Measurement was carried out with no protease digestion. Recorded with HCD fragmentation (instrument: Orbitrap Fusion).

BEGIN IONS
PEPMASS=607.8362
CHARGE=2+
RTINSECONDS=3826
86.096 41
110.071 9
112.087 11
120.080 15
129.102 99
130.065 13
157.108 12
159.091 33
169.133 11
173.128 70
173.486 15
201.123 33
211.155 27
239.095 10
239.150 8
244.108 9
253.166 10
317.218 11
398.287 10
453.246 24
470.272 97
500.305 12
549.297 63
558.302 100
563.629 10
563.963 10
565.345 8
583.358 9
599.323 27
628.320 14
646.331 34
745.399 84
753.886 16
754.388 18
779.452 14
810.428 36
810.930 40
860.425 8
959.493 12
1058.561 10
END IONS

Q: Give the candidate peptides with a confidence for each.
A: RVVDIRGWDV
Est. probability: 99%

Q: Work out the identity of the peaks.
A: immonium L/I (86.10); immonium R-NH3 (112.09); immonium W (159.09); b2-NH3 (239.15); internal GW (244.11); b4-NH3 (453.25); b4 (470.27); b9^2+ (549.30); b5-H2O (565.35); b5 (583.36); precursor-NH3^2+ (599.32); y6 (745.40); b7-NH3 (779.45); y7 (860.43); y8 (959.49); y9 (1058.56)

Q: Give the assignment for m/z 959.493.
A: The peak at m/z 959.493 comes from y8, that is, the last 8 residues (VDIRGWDV), charge 1+.

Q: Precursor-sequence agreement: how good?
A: The error is +0.9 ppm relative to the theoretical m/z of 607.8357.

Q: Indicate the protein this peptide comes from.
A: E3 ubiquitin-protein ligase MIB2 (MIB2, Q96AX9), residues 183 to 192.